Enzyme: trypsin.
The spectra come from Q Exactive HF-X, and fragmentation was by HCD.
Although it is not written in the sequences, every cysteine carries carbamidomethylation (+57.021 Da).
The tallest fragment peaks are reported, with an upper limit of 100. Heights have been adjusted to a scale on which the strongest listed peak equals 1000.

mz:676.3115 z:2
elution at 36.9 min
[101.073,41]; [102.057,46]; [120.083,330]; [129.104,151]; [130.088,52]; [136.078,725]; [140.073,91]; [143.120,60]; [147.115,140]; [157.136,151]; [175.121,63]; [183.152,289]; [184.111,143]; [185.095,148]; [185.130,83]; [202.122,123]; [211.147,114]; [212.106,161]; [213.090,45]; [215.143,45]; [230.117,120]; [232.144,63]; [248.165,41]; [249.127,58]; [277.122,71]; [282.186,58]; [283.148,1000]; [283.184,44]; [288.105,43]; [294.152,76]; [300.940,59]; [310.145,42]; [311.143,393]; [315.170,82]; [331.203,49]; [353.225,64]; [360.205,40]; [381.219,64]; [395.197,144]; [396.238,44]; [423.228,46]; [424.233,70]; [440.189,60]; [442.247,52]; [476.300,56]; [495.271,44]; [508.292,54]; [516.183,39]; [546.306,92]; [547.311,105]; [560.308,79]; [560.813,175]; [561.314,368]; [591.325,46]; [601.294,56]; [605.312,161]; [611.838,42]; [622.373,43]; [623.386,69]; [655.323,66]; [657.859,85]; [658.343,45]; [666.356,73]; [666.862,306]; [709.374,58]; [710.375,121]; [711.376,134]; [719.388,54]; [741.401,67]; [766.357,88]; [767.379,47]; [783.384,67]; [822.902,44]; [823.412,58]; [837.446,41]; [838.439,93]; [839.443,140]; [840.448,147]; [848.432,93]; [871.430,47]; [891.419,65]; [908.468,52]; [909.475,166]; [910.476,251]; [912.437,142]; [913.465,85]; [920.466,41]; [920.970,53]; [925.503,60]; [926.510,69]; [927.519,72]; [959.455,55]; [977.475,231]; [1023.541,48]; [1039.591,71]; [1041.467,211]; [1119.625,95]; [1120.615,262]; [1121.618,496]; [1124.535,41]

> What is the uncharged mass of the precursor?
From (m/z − 1.00728) × 2 we get 1350.608 Da.

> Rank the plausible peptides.
YFEEQM[+15.9949]ITM[+15.9949]K
ID confidence: 0.99

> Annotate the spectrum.
101.073 = imm Q | 102.057 = imm E | 120.083 = imm F | 129.104 = y1-H2O | 130.088 = y1-NH3 | 136.078 = imm Y | 147.115 = y1 | 277.122 = y2-NH3 | 283.148 = a2 | 294.152 = y2 | 311.143 = b2 | 331.203 = y3-CH4SO | 395.197 = y3 | 440.189 = b3 | 508.292 = y4 | 591.325 = y5-CH4SO | 655.323 = y5 | 719.388 = y6-CH4SO | 766.357 = y6-NH3 | 783.384 = y6 | 848.432 = y7-CH4SO | 912.437 = y7 | 977.475 = y8-CH4SO | 1041.467 = y8

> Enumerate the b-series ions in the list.
b2 and b3.